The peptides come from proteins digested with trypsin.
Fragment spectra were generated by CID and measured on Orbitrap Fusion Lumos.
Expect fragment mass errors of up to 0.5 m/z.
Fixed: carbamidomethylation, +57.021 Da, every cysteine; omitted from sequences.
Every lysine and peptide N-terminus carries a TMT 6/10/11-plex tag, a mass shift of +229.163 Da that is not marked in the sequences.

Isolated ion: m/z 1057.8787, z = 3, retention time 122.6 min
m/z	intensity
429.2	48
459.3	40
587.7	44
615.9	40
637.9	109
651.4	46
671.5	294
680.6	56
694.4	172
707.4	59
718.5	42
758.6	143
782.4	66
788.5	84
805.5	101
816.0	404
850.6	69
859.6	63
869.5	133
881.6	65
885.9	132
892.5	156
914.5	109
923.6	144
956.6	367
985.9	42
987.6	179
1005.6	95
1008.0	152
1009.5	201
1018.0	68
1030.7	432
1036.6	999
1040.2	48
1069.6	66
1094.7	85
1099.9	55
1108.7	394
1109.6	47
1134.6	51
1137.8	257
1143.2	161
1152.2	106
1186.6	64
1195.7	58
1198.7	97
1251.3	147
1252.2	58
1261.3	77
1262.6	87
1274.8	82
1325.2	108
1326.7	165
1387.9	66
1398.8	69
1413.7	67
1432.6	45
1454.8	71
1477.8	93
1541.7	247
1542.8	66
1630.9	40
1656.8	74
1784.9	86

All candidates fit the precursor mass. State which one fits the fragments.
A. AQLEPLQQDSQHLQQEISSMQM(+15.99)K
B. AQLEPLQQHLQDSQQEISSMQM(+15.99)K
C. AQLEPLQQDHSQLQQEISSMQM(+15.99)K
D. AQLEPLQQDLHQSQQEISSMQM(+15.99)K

The answer is B.

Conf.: 98%
What each peak is:
429.2 → b2
637.9 → b9²⁺
651.4 → y3
671.5 → b4
694.4 → b10²⁺
758.6 → b11²⁺
782.4 → y4
816.0 → b12²⁺
850.6 → b13-H2O²⁺
859.6 → b13²⁺
869.5 → y5
881.6 → b6
914.5 → b14-H2O²⁺
923.6 → b14²⁺
956.6 → y6
987.6 → b15²⁺
1018.0 → y15²⁺
1069.6 → y7
1099.9 → b17-H2O²⁺
1108.7 → b17²⁺
1137.8 → b8
1143.2 → b18-H2O²⁺
1152.2 → b18²⁺
1195.7 → b19²⁺
1198.7 → y8
1251.3 → y19²⁺
1261.3 → b20²⁺
1274.8 → b9
1325.2 → b21²⁺
1326.7 → y9
1387.9 → b10
1398.8 → b22²⁺
1454.8 → y10
1541.7 → y11
1542.8 → y11+i
1630.9 → b12
1656.8 → y12
1784.9 → y13